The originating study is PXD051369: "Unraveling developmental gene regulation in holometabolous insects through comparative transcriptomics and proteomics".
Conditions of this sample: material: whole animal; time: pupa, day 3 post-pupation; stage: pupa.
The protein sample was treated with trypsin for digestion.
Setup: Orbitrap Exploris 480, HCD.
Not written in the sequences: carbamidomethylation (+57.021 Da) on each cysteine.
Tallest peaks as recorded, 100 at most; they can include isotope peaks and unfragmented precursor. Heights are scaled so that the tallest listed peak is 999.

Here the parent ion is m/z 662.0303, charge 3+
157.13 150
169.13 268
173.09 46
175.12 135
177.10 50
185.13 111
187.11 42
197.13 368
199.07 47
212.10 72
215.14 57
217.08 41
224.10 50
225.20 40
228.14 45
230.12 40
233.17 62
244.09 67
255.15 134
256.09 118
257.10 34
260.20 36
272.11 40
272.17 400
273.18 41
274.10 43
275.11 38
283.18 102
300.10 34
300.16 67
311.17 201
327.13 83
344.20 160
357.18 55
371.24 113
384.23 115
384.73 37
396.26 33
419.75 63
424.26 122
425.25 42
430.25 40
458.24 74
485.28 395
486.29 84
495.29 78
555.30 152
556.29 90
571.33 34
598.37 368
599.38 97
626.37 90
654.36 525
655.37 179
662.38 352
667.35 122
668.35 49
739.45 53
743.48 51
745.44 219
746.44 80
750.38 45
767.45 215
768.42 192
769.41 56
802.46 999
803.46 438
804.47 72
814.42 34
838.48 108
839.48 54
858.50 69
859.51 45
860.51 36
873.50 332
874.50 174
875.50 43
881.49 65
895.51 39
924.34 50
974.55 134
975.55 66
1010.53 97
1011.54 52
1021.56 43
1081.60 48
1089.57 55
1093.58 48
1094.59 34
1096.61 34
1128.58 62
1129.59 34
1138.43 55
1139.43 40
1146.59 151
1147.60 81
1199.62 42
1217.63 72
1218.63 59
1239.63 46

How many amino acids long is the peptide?
20 residues.

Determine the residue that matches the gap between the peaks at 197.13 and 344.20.
Spacing 147.07 -> phenylalanine (F), residue mass 147.07.

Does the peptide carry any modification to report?
Modifications to report: none.

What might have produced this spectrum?
1. PVFPGGVLAGDTAGFLNVPR	high

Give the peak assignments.
y(7) (802.46); b(7) (654.36); y(7) iso1 (803.46); y(2) (272.17); y(4) (485.28); b(2) (197.13); y(5) (598.37); y(8) (873.50); a(2) (169.13); y(6) (745.44); b(8) (767.45); int(NVP) (311.17); b(7) iso1 (655.37); y(8) iso1 (874.50); b(3) (344.20); b(6) (555.30); y(11) (1146.59); int(LA-CO) (157.13); y(1) (175.12); y(2)-NH3 (255.15); y(9) (974.55); int(LNVP) (424.26); int(GDT-H2O) (256.09); y(3) (371.24); int(LA) (185.13); b(9) (838.48); b(11) (1010.53); y(5) iso1 (599.38); a(7) (626.37); b(6) iso1 (556.29); y(4) iso1 (486.29); y(11) iso1 (1147.60); y(6) iso1 (746.44); int(PGGVLA) (495.29); y(7) iso2 (804.47); int(PGG) (212.10); y(12) (1217.63); int(AGD) (244.09); y(9) iso1 (975.55); y(11)-H2O (1128.58); y(10) (1089.57); int(LAGD) (357.18); b(9) iso1 (839.48); a(8) (739.45); b(12)-H2O (1093.58); int(DT-H2O) (199.07); int(TA) (173.09); b(14) (1239.63); int(LN) (228.14); int(GDT) (274.10); y(8) iso2 (875.50); y(12)-H2O (1199.62); int(DT) (217.08); y(2) iso1 (273.18); int(TAG) (230.12); b(10) (895.51); b(12)-H2O iso1 (1094.59); y(11)-H2O iso1 (1129.59); int(GDT-H2O) iso1 (257.10)

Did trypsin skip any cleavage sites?
Missed cleavages: none.

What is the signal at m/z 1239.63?
m/z 1239.63 represents b(14), namely the first 14 residues (PVFPGGVLAGDTAG), charge 1+.